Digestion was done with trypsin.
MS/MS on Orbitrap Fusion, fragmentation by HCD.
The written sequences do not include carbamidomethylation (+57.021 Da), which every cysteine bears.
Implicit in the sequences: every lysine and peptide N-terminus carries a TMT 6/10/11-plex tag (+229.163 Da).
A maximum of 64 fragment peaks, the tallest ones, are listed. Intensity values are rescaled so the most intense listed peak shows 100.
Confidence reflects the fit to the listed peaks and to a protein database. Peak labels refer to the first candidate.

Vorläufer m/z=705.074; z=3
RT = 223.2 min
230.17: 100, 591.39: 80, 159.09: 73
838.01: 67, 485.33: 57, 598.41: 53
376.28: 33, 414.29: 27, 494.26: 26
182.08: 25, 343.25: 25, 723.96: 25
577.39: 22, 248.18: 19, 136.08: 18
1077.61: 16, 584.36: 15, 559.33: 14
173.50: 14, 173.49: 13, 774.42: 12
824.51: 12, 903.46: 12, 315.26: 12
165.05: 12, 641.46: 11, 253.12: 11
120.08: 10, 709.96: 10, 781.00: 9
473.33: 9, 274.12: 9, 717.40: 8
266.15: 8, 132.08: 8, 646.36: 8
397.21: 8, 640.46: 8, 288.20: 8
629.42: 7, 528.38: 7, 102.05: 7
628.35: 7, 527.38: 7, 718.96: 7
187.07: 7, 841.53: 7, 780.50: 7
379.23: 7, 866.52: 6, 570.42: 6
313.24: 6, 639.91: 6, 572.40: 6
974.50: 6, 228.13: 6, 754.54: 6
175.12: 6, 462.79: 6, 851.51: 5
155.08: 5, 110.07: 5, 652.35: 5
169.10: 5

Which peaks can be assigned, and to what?
102.05 [immonium E] | 136.08 [immonium Y] | 159.09 [immonium W] | 169.10 [int PA] | 182.08 [y1] | 230.17 [cleaved tag] | 253.12 [y2] | 266.15 [int PPA] | 315.26 [a1] | 343.25 [b1] | 379.23 [int PPAI] | 397.21 [int PAID] | 414.29 [b2] | 485.33 [b3] | 494.26 [int PPAID] | 570.42 [a4] | 584.36 [int PEK] | 591.39 [b7++] | 598.41 [b4] | 639.91 [b8++] | 723.96 [b10++] | 780.50 [b11++] | 781.00 [b11++ iso1] | 824.51 [b6] | 838.01 [b12++]

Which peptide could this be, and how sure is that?
LAALPEKPPAIDWAY
Assignment confidence: confident
Lower-ranked matches: nothing close

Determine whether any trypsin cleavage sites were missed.
No, none.

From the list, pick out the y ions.
y1 and y2.

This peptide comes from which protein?
ATP synthase peripheral stalk subunit d, mitochondrial (ATP5PD, A0A8D0MU98), residues 52 to 66 (shared; other genes: 1).

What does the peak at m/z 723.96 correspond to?
m/z 723.96 is due to b10++, that is, the first 10 residues (LAALPEKPPA), charge 2+.